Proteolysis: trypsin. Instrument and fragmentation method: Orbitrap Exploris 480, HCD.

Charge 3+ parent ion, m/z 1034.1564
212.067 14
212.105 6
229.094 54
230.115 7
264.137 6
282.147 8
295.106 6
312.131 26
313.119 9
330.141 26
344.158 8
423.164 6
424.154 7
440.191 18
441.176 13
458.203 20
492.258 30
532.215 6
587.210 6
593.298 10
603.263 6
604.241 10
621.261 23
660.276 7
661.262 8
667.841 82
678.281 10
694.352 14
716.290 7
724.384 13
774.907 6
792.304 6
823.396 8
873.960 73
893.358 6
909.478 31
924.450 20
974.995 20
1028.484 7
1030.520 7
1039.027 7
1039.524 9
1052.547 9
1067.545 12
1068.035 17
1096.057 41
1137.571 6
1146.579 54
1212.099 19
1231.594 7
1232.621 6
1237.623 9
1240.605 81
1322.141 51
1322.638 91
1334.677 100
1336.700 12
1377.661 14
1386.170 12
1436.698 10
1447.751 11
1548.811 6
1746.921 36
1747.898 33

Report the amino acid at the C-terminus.
That is arginine (R).

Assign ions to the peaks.
- 492.258: y4
- 593.298: y5 +T
- 694.352: y6 +T
- 823.396: y7 +E
- 924.450: y8 +T
- 1052.547: y9 +K
- 1237.623: y11 +GQ
- 1334.677: y12 +P
- 667.841: y12^2
- 1447.751: y13 +L
- 724.384: y13^2
- 1548.811: y14 +T
- 774.907: y14^2
- 1746.921: y16 +PT
- 873.960: y16^2
- 909.478: y17^2 +A
- 974.995: y18^2 +M
- 1039.027: y19^2 +Q
- 1067.545: y20^2 +G
- 1096.057: y21^2 +G
- 1146.579: y22^2 +T
- 1212.099: y23^2 +M
- 1240.605: y24^2 +G
- 1322.141: y25^2 +Y
- 1386.170: y26^2 +Q
- 1436.698: y27^2 +T
- 229.094: b2 +NN
- 330.141: b3 +T
- 458.203: b4 +Q
- 621.261: b5 +Y
- 678.281: b6 +G
- 1030.520: y19-NH3^2
- 1137.571: y22-H2O^2
- 1231.594: y24-H2O^2
- 1377.661: y26-NH3^2
- 212.067: b2-NH3
- 312.131: b3-H2O
- 313.119: b3-NH3
- 440.191: b4-H2O
- 441.176: b4-NH3
- 603.263: b5-H2O
- 604.241: b5-NH3
- 660.276: b6-H2O
- 661.262: b6-NH3
- 792.304: b7-NH3
- 893.358: b8-NH3
- 1028.484: precursor-NH3^3
- 212.105: int. TQ-H2O
- 230.115: int. TQ
- 344.158: int. NTQ
- 1039.524: y19^2 13C
- 1322.638: y25^2 13C

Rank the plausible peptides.
* NNTQYGMTGGQMAPTTLPGQKTETTPYGR [0.99]